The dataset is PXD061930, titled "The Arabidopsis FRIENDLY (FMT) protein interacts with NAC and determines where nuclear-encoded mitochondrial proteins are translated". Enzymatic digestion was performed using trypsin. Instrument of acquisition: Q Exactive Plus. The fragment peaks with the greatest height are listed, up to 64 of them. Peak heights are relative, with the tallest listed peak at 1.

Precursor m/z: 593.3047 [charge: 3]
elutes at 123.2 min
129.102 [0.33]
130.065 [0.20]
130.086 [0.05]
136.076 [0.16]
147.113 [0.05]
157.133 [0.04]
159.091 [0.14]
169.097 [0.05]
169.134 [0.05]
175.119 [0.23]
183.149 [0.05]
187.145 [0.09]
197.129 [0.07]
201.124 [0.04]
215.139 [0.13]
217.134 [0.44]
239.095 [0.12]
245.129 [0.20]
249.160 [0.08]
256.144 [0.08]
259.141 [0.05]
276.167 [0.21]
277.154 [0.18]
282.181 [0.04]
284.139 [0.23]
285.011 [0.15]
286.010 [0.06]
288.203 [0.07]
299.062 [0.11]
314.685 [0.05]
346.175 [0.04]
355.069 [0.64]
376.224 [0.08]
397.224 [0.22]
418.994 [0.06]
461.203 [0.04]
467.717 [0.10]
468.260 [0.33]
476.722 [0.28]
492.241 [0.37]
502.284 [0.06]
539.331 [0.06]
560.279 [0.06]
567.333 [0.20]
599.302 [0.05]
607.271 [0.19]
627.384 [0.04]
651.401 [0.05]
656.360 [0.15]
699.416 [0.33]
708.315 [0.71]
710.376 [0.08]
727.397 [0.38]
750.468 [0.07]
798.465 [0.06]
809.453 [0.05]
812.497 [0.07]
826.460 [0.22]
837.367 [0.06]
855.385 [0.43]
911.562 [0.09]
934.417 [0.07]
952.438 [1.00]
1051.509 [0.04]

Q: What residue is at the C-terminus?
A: Arginine, i.e. R.

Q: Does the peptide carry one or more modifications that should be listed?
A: None.

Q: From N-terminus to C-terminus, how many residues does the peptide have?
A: Its length is 15 residues.

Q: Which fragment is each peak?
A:
175.119  y1+
276.167  y2+
492.241  y4+
607.271  y5+
708.315  y6+
855.385  y7+
952.438  y8+
476.722  y8++
1051.509  y9+
656.360  b5+
727.397  b6+
826.460  b7+
259.141  y2-NH3+
837.367  y7-H2O+
467.717  y8-H2O++
710.376  b6-NH3+
798.465  a7+
169.134  VP-CO internal
197.129  VP internal
217.134  PF-CO internal
245.129  PF internal
256.144  PW-CO internal
284.139  PW internal
346.175  PFT internal
397.224  PWL internal
461.203  PFTD internal
468.260  PWLA internal
567.333  PWLAV internal
159.091  Imm-W

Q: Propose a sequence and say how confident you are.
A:
* KMPWLAVPFTDSETR (confident, 99%)

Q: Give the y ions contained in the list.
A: y1, y2, y4, y5, y6, y7, y8 and y9.

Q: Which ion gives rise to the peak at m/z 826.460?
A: Peak at m/z 826.460, assigned b7+: the first 7 residues (KMPWLAV), charge 1+.

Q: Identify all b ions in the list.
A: b5, b6 and b7.

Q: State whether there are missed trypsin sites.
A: The number of missed sites is 1: after K1.